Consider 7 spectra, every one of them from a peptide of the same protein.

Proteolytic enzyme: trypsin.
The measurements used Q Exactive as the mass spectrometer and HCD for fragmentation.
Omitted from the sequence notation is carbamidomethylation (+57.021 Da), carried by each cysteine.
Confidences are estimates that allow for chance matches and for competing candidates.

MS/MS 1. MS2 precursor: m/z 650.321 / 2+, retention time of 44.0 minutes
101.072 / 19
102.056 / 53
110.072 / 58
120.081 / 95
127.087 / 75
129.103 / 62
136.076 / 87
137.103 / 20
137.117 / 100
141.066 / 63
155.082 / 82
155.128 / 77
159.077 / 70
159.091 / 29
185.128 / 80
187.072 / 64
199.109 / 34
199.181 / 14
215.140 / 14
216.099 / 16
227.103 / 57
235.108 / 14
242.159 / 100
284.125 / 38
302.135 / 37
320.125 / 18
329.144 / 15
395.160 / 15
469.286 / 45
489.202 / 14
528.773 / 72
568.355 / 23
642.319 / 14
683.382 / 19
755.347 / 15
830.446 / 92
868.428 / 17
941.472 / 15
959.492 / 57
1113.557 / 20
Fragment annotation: y1 +K[+8.0142] = 155.128; y2 +S = 242.159; y4 +NL = 469.286; y5 +V = 568.355; y6 +D = 683.382; y7 +F = 830.446; y8 +E = 959.492; y9++ +P = 528.773; y10 +G = 1113.557; b2 +GE = 187.072; y1-H2O = 137.117; y8-H2O = 941.472; a2 = 159.077; a3 = 216.099; int(GP-CO) = 127.087; int(GP) = 155.082; int(PE-CO) = 199.109; int(PE) = 227.103; int(EGP) = 284.125; int(DVN) = 329.144; imm E = 102.056; imm F = 120.081
Likeliest peptide: GEGPEFDVNLSK[+8.0142]
P(correct): 99%

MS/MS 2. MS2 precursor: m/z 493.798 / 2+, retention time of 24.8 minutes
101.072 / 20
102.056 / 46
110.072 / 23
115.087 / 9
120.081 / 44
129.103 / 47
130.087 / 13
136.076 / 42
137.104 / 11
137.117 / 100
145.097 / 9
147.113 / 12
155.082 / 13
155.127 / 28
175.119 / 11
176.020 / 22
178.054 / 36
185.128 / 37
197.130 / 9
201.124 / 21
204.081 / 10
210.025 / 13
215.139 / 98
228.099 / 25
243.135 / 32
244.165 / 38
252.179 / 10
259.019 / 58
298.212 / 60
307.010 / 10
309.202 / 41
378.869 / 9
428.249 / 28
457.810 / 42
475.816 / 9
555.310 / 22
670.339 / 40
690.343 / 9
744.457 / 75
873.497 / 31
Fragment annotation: y1 +K[+8.0142] = 155.127; y2 +P = 252.179; y3 +G = 309.202; y7 = 744.457; y8 +E = 873.497; b2 +LE = 243.135; y1-H2O = 137.117; y8-H2O++ = 428.249; a2 = 215.139; imm E = 102.056
Likeliest peptide: LEGELK[+8.0142]GPK[+8.0142]
P(correct): 99%

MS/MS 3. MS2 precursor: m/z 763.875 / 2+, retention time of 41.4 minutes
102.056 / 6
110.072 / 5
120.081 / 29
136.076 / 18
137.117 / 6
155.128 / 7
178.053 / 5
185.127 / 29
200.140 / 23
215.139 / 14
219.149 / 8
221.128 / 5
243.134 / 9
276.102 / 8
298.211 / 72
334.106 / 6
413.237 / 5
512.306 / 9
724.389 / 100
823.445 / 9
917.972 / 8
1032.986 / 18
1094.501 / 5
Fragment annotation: y1 +R[+10.0083] = 185.127; y2 +I = 298.211; y3 +D = 413.237; y4 +V = 512.306; y6 +PD = 724.389; b2 +IE = 243.134; a2 = 215.139; int(M[+15.9949]Q) = 276.102; int(GEM[+15.9949]) = 334.106; imm E = 102.056
Likeliest peptide: IEGEM[+15.9949]QVPDVDIR[+10.0083]
P(correct): 99%

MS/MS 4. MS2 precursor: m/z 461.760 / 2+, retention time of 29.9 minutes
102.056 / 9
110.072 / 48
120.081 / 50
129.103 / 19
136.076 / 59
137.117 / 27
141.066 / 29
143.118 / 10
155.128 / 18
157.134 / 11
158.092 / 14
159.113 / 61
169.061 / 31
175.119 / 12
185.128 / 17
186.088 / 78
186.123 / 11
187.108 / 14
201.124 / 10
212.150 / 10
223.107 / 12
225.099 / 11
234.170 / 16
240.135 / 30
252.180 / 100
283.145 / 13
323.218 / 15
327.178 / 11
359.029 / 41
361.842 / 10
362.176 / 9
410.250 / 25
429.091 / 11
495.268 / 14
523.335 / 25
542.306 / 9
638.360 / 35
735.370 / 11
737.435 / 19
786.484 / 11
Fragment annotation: y1 +K[+8.0142] = 155.128; y2 +P = 252.180; y3 +A = 323.218; y4 +S = 410.250; y5 +I = 523.335; y6 +D = 638.360; y7 +V = 737.435; b2 +AN = 186.088; y1-H2O = 137.117; y2-H2O = 234.170; b2-NH3 = 169.061; a2 = 158.092
Likeliest peptide: ANVDISAPK[+8.0142]
P(correct): 99%

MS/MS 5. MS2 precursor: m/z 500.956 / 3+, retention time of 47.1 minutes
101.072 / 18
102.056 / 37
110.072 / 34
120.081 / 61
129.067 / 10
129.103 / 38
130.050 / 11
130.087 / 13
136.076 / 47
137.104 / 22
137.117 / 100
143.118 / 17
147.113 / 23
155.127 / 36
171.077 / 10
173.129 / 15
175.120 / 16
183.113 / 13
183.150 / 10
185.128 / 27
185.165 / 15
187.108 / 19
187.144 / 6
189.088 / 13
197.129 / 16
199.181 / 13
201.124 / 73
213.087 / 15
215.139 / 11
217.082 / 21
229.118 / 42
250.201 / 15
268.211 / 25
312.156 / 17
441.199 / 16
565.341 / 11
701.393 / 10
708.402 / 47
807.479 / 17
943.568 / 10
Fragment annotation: y1 +K[+8.0142] = 155.127; y2 +L = 268.211; y6 = 708.402; y12++ = 701.393; b2 +VE = 229.118; y1-H2O = 137.117; y2-H2O = 250.201; a2 = 201.124; int(VPD) = 312.156; int(PDVE) = 441.199; imm E = 102.056
Likeliest peptide: VESEIK[+8.0142]VPDVELK[+8.0142]
P(correct): 99%

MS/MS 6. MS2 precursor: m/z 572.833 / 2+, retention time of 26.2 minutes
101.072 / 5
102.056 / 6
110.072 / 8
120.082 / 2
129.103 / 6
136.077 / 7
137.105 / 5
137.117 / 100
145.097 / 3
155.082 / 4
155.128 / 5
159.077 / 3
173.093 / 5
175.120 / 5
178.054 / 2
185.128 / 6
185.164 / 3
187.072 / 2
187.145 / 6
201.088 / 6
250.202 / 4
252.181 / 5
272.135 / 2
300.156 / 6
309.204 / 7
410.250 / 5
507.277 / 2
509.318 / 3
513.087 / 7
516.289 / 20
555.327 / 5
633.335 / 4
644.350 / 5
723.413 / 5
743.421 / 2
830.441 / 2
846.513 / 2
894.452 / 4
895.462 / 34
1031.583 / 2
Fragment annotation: y1 +K[+8.0142] = 155.128; y2 +P = 252.181; y3 +G = 309.204; y4 +T = 410.250; y5 +V = 509.318; y7 +VD = 723.413; y9 +GD = 895.462; y10 +K[+8.0142] = 1031.583; y10++ = 516.289; b2 +IK[+8.0142] = 250.202; y1-H2O = 137.117; y10-H2O++ = 507.277
Likeliest peptide: IK[+8.0142]GDVDVTGPK[+8.0142]
P(correct): 99%

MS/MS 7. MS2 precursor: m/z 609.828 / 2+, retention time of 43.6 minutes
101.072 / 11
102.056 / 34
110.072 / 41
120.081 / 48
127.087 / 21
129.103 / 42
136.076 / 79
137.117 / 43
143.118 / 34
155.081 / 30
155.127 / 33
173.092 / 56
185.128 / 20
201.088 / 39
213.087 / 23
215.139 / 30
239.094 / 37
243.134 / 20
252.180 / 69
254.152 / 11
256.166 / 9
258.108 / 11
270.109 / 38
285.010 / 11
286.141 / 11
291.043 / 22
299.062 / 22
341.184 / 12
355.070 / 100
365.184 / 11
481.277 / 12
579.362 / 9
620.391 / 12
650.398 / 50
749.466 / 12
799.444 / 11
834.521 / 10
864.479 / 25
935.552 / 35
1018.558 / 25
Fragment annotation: y1 +K[+8.0142] = 155.127; y2 +P = 252.180; y5 +VDL = 579.362; y6 +A = 650.398; y7 +V = 749.466; y9++ +PD = 481.277; y10 +G = 1018.558; b2 +AE = 201.088; b3 +G = 258.108; y1-H2O = 137.117; a2 = 173.092; int(GPD) = 270.109; int(DVA) = 286.141; imm E = 102.056
Likeliest peptide: AEGPDVAVDLPK[+8.0142]
P(correct): 99%

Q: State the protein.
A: Neuroblast differentiation-associated protein AHNAK (AHNAK, Q09666, Homo sapiens).